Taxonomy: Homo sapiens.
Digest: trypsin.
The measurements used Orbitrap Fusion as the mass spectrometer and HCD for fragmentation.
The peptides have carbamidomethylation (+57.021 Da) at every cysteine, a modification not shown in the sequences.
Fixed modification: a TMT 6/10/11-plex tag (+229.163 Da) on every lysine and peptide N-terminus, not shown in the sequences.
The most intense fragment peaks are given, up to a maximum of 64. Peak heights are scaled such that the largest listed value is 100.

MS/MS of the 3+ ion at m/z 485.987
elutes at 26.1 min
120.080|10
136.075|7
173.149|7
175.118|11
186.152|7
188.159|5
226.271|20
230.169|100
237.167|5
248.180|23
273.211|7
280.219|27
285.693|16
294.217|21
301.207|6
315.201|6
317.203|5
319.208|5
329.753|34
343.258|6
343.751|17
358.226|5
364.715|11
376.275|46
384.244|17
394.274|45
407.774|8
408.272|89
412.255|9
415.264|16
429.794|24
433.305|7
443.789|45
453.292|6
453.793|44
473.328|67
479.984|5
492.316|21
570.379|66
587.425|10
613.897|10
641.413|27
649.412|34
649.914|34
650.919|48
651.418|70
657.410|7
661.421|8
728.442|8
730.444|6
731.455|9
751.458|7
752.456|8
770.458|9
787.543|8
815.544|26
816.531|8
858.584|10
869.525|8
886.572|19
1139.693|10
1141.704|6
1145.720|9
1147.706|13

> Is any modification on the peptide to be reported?
None to report.

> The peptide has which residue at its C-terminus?
K, lysine.

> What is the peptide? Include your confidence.
KVEAPPK, probability 0.99

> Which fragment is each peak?
intact tag at 230.169 | b3²⁺ at 408.272 | y2 at 473.328 | y3 at 570.379 | y1 at 376.275 | b4²⁺ at 443.789 | y4 at 641.413 | b1²⁺ at 294.217 | b5²⁺ at 492.316 | b4 at 886.572 | b2²⁺ at 343.751 | y3²⁺ at 285.693 | a4 at 858.584 | b1 at 587.425 | y5 at 770.458 | y6 at 869.525 | a3 at 787.543 | y2²⁺ at 237.167 | prec-H2O³⁺ at 479.984

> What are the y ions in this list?
y1, y2, y3, y4, y5 and y6.

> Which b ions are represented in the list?
b1, b2, b3, b4 and b5.